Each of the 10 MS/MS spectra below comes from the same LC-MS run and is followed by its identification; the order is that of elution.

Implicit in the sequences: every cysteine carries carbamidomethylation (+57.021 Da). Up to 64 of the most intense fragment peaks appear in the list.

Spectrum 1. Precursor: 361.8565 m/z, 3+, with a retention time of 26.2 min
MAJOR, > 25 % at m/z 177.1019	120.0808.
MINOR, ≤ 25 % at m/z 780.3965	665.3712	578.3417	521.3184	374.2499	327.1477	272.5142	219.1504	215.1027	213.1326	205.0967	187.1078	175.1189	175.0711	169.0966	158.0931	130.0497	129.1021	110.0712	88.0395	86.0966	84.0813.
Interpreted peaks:
ion	m/z
imm. K-NH3	84.0813
imm. D	88.0395
imm. F	120.0808
y1-NH3	158.0931
y1	175.1189
a2	177.1019
internal-VD-CO	187.1078
b2	205.0967
internal-VD	215.1027
y3	374.2499
y4	521.3184
y5	578.3417
y6	665.3712
y7	780.3965
Candidate sequences: {"GFVDSGFAKR": "very strong, 99%"}

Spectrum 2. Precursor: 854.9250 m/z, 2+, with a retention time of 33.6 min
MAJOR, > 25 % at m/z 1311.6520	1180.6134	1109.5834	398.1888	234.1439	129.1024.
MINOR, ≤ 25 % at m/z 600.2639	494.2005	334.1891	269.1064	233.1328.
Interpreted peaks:
ion	m/z
y1-H2O	129.1024
a2	233.1328
y2	234.1439
internal-HM	269.1064
b3-CH4SO	334.1891
b3	398.1888
b5	600.2639
y10	1109.5834
y11	1180.6134
y12	1311.6520
Candidate sequences: {"M[Oxidation]IHMAPYTQSSIVSK": "strong, 90%"}

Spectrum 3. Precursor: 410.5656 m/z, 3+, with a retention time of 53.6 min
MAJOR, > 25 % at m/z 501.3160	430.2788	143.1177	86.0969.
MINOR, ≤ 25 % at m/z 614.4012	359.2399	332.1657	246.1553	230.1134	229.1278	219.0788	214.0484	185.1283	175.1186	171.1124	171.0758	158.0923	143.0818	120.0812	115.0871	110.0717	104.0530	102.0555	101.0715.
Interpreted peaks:
ion	m/z
imm. L/I	86.0969
imm. Q	101.0715
imm. E	102.0555
internal-AA-CO	115.0871
internal-AA	143.0818
a2	143.1177
y1-NH3	158.0923
b2	171.1124
y1	175.1186
internal-IA	185.1283
y2-NH3	229.1278
internal-TQ	230.1134
y2	246.1553
y3	359.2399
y4	430.2788
y5	501.3160
y6	614.4012
Candidate sequences: {"GLESTQIAALAR": "very strong, 99%"}

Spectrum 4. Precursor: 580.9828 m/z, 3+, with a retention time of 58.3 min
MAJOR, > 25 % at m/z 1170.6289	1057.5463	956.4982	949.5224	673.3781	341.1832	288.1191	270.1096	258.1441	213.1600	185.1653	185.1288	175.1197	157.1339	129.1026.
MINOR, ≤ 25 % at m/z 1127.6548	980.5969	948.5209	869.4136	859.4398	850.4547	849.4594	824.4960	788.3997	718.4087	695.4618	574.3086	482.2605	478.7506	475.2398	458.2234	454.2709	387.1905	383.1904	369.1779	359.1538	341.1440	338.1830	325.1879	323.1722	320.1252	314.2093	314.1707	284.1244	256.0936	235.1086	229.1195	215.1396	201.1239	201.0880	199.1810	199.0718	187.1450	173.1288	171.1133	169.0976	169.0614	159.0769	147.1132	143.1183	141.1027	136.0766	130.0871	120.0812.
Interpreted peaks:
ion	m/z
imm. Y	136.0766
internal-PA-CO	141.1027
internal-AV-CO	143.1183
a2	157.1339
internal-SA	159.0769
internal-PA	169.0976
internal-AV	171.1133
y1	175.1197
b2	185.1288
internal-VL-CO	185.1653
internal-LT-CO	187.1450
internal-AE	201.0880
internal-VL	213.1600
internal-LT	215.1396
internal-SAV	258.1441
internal-AES-H2O	270.1096
internal-PAD	284.1244
internal-AES	288.1191
b3	314.1707
internal-VLT	314.2093
y2	338.1830
internal-AESA	359.1538
b4-H2O	383.1904
internal-ESAV	387.1905
y3	475.2398
y8++	478.7506
internal-PADVV	482.2605
y4	574.3086
y5	673.3781
y6	788.3997
y7	859.4398
y8	956.4982
y9	1057.5463
y10	1170.6289
Candidate sequences: {"IAESAVLTPADVVHYR": "very strong, 99%"}

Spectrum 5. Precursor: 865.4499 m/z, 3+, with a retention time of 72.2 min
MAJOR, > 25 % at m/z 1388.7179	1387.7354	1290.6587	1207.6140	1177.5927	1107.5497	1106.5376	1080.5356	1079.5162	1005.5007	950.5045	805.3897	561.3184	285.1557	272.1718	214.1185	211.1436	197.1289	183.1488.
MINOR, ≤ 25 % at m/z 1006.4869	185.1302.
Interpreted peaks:
ion	m/z
internal-PL-CO	183.1488
internal-LA	185.1302
internal-PL	211.1436
b3	214.1185
b4	285.1557
y5	561.3184
y7	805.3897
b10	950.5045
y9	1005.5007
b11	1079.5162
y10	1106.5376
y11	1177.5927
b12	1207.6140
y12	1290.6587
y13	1387.7354
Candidate sequences: {"AAAAGVHVLCEKPLATTVEDAIAMR": "strong, 90%"}

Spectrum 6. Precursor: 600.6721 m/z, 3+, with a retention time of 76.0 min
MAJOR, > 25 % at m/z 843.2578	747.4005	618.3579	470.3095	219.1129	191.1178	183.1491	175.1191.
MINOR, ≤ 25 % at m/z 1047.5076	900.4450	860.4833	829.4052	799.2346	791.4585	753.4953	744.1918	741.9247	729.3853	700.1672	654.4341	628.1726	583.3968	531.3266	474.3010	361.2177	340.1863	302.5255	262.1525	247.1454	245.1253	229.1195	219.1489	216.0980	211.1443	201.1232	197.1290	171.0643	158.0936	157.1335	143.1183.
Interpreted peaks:
ion	m/z
y1-NH3	158.0936
y1	175.1191
internal-LP-CO	183.1491
a2	191.1178
internal-PV	197.1290
internal-VT	201.1232
internal-LP	211.1443
b2	219.1129
internal-FV-CO	219.1489
internal-VE	229.1195
internal-FV	247.1454
y4	470.3095
y5	583.3968
y6	654.4341
y13++	741.9247
y7	753.4953
y14++	791.4585
b9	1047.5076
Candidate sequences: {"AFVEEVTRDVALPVVR": "strong, 90%"}

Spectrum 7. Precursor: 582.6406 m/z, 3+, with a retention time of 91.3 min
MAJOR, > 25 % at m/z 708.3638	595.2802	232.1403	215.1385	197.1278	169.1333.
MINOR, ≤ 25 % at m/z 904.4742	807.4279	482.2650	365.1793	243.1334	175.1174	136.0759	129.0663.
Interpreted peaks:
ion	m/z
internal-PV-CO	169.1333
y1	175.1174
internal-PV	197.1278
a2	215.1385
y2	232.1403
b2	243.1334
b5-H2O	482.2650
y5	595.2802
y6	708.3638
y7	807.4279
y8	904.4742
Candidate sequences: {"ELASVIDNPVITFDGR": "strong, 90%"}

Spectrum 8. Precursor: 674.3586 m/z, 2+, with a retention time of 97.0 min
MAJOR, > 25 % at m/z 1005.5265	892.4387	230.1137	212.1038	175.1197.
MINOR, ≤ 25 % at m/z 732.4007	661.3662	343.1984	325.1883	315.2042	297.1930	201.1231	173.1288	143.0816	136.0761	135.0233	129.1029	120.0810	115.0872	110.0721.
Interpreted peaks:
ion	m/z
a2	115.0872
b2	143.0816
internal-SL-CO	173.1288
y1	175.1197
internal-SL	201.1231
b3-H2O	212.1038
b3	230.1137
a4	315.2042
b4-H2O	325.1883
b4	343.1984
y5	661.3662
y6	732.4007
y7	892.4387
y8	1005.5265
Candidate sequences: {"AASLICAMELLR": "very strong, 99%"}

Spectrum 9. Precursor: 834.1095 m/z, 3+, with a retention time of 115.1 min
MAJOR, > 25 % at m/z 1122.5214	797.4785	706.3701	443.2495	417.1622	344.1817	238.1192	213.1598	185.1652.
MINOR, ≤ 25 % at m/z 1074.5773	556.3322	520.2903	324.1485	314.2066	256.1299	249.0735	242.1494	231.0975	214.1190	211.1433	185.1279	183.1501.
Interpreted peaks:
ion	m/z
internal-LP-CO	183.1501
internal-AL	185.1279
a2	185.1652
internal-LP	211.1433
b2	213.1598
internal-VN	214.1190
internal-TE	231.0975
internal-PSA-H2O	238.1192
internal-VAA	242.1494
y2	249.0735
internal-PSA	256.1299
b3	314.2066
internal-LTE	344.1817
y4	417.1622
b4	443.2495
internal-PLATH	520.2903
b5	556.3322
internal-PLATHW	706.3701
b8	797.4785
y10	1122.5214
Candidate sequences: {"VLTEIVAAVNPSALPLATHWPADD": "strong, 90%"}

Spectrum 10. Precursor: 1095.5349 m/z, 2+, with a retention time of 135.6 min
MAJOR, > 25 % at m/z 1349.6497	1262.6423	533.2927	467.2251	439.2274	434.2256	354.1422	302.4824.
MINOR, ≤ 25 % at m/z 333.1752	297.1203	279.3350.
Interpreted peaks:
ion	m/z
b3	297.1203
y3	333.1752
b4	354.1422
y4	434.2256
a5	439.2274
b5	467.2251
y5	533.2927
Candidate sequences: {"[Gln->pyro-Glu]-QNAGIFDISHMAEFLVTGEK": "strong, 90%"}

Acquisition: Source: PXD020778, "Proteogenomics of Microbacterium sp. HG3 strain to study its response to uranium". The material is from Microbacterium sp. The study examines the proteome of Microbacterium sp. HG3 exposed to 10 µM uranyl nitrate compared with unexposed control cultures. Samples were taken 30 min, 4 h and 24 h after exposure, and spectra were searched against a protein database derived from the strain's complete genome. Sample details: strain: HG3. Cleaved with trypsin. What were the spectra measured on? Q Exactive HF.